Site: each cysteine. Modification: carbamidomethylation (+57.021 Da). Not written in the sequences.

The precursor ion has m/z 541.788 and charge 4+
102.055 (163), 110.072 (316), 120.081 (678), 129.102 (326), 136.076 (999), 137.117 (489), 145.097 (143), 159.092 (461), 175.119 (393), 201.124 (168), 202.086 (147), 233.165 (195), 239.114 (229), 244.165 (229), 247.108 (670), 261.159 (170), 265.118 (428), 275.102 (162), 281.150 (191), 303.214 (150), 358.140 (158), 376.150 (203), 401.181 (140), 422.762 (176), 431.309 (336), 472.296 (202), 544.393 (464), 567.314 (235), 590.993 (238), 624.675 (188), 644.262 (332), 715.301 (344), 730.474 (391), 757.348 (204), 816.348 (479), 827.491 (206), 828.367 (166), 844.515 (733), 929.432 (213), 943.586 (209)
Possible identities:
1) EYTAGREADDIVNWLKKR (99%)
Elemental formula: C95H150N28O30 | Calculated monoisotopic mass: 2163.1073 Da | Intensity explained: 53% | Backbone bonds with an ion: 10 of 17 | Source protein: Protein disulfide-isomerase (P4HB, P07237) | Species: Homo sapiens | Precursor neutral mass: 2163.123 Da | Order not fixed by the main ion series: E1-Y2, G5-I11
Annotated peaks: y1 175.12, y2 303.21, y3 431.31, y4 544.39, y5 730.47, y5^3 244.17, y6 844.52, y6^2 422.76, y7 943.59, y7^2 472.30, y14^3 567.31, y15^3 590.99, y16^3 624.68, y6-17 827.49, b2-18 275.10, b3-18 376.15, a1 102.06, a2 265.12, imm Y 136.08, imm W 159.09

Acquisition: Derived from Homo sapiens. Sample conditions: material: breast tumour tissue (FFPE) spiked with super-SILAC mix. Cleaved with trypsin. Fragmentation mode: HCD.